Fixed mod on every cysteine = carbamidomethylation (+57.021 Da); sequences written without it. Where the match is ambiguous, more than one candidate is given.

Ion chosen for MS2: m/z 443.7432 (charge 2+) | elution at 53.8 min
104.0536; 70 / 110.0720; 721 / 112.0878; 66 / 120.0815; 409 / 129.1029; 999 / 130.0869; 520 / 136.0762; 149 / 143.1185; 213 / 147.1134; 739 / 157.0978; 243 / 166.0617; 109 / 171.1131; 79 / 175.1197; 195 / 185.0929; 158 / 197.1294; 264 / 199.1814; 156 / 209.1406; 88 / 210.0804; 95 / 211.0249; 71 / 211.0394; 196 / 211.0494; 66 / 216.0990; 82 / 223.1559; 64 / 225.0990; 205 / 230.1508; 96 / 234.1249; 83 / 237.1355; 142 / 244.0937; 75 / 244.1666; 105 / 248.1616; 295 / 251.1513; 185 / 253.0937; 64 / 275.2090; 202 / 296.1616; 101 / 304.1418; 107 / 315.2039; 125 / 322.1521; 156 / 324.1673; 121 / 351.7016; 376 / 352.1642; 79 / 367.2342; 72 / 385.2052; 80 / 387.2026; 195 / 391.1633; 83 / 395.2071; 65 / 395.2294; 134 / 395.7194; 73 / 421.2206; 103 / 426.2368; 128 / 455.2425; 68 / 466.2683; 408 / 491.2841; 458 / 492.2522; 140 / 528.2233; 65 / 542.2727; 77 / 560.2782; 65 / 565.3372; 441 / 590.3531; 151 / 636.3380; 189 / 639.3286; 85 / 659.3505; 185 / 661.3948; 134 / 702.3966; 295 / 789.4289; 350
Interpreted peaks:
147.1134 y1 +K
636.3380 y5
387.2026 y6²⁺ +H
251.1513 b2 +LH
129.1029 y1-H2O
130.0869 y1-NH3
223.1559 a2
391.1633 internal DQF
528.2233 internal HDQF
110.0720 H immonium
120.0815 F immonium
Rank 1: LHDQFVK (0.95)
Modifications: none; Error: +1.1 ppm; Explained intensity: 34%; Bond coverage: 3 of 6; Taxon: Drosophila melanogaster; Stretches of unproven order: D3-V6

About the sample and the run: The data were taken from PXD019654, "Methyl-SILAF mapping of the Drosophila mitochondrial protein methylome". organism=Drosophila melanogaster. The proteins were cleaved with trypsin. Peptides were fragmented with HCD.